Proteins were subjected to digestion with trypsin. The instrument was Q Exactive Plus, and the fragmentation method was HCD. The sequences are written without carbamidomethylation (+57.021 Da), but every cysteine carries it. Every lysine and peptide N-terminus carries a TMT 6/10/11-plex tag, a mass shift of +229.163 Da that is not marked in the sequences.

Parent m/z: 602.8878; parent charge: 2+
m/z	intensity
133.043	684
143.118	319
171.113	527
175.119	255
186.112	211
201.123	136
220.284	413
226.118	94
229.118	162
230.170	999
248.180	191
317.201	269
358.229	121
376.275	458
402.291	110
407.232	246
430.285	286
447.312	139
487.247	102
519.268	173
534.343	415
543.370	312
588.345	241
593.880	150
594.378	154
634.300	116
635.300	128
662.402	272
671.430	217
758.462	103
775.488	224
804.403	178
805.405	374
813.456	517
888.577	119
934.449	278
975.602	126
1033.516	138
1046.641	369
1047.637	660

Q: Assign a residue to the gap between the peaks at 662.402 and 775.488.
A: That is a gap of 113.086, so it matches leucine or isoleucine (L/I) (residue mass 113.084).

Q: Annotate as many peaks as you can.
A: y1+ +K 376.275; y2+ +A 447.312; y3+ +S 534.343; y4+ +Q 662.402; y5+ +L 775.488; y6+ +L 888.577; b1+ +S 317.201; b2+ +L 430.285; b3+ +L 543.370; b4+ +Q 671.430; b5+ +S 758.462; a2+ 402.291; prec-H2O++ 593.880; prec-NH3++ 594.378; whole tag 230.170

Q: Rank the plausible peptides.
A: SLLQSAK 0.99

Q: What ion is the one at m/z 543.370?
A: m/z 543.370 is identified as b3+, representing the first 3 residues (SLL), charge 1+.

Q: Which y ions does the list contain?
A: y1, y2, y3, y4, y5 and y6.

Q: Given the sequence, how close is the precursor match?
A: With a calculated m/z of 602.8869, the error comes to +1.5 ppm.